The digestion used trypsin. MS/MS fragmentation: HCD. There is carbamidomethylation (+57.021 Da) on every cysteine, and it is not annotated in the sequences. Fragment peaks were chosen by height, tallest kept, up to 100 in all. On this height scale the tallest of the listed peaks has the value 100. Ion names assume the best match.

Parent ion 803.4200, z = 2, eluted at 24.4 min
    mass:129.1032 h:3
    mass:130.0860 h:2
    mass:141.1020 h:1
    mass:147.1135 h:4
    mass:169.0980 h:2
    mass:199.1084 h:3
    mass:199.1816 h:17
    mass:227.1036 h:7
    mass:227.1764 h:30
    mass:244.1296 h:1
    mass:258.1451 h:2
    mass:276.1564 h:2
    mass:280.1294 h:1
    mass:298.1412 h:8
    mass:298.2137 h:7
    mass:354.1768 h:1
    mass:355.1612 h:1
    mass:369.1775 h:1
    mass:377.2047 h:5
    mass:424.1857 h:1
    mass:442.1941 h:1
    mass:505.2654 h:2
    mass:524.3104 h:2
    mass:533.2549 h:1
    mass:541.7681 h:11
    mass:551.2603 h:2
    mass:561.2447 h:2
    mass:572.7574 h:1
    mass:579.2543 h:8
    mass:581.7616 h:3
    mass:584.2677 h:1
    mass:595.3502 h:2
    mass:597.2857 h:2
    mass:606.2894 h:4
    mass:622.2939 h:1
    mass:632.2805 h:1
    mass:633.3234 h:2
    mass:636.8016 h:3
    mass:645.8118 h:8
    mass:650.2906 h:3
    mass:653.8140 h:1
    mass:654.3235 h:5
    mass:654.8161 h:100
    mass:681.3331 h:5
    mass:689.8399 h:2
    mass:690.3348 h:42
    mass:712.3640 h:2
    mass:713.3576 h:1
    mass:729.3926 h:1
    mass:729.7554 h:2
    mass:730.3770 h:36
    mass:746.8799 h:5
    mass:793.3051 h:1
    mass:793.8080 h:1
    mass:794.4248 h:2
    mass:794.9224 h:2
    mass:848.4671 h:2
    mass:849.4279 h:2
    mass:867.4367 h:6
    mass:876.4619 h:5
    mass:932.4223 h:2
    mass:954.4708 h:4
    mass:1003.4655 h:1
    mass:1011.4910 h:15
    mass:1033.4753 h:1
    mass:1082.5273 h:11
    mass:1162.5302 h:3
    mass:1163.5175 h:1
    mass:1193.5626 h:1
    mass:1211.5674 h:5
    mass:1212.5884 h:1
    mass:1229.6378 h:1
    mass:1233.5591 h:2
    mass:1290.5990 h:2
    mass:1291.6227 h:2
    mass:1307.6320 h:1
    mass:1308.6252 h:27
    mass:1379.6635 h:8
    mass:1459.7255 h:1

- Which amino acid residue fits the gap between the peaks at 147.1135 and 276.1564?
  The difference is 129.0429, which corresponds to glutamine (Q) with deamidation, residue mass 129.0426.

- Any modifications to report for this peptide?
  Affirmative: deamidation on Q14.

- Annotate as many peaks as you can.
  y1 +K (147.11) | y2 +Q(+0.98) (276.16) | y3 +T (377.20) | y4 +Q (505.27) | y5 +Q (633.32) | y6 +P (730.38) | y7 +H (867.44) | y8 +S (954.47) | y9 +G (1011.49) | y10 +A (1082.53) | y10 2+ (541.77) | y11 +E (1211.57) | y11 2+ (606.29) | y12 +P (1308.63) | y12 2+ (654.82) | y13 +A (1379.66) | y13 2+ (690.33) | y14 2+ +L (746.88) | b2 +LL (227.18) | b3 +A (298.21) | b5 +PE (524.31) | b6 +A (595.35) | b9 +GSH (876.46) | b12 +PQQ (1229.64) | b14 +TQ(+0.98) (1459.73) | y1-H2O (129.10) | y1-NH3 (130.09) | y2-H2O (258.15) | y6-H2O (712.36) | y7-H2O (849.43) | y10-NH3 2+ (533.25) | y11-H2O (1193.56) | y11-H2O 2+ (597.29) | y12-H2O 2+ (645.81) | y13-H2O 2+ (681.33) | a2 (199.18) | a9 (848.47) | int AP-CO (141.10) | int AP (169.10) | int PE-CO (199.11) | int PE (227.10) | int APE-H2O (280.13) | int APE (298.14) | int PQQ (354.18) | int PEAG (355.16) | int APEA (369.18) | int PEAGS (442.19) | int PEAGSH (579.25) | int PQQTQ(+0.98) (584.27)

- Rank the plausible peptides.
  1. LLAPEAGSHPQQTQ(+0.98)K (secure)

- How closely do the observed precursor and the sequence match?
  Calculated m/z: 803.4152; error: +6.0 ppm.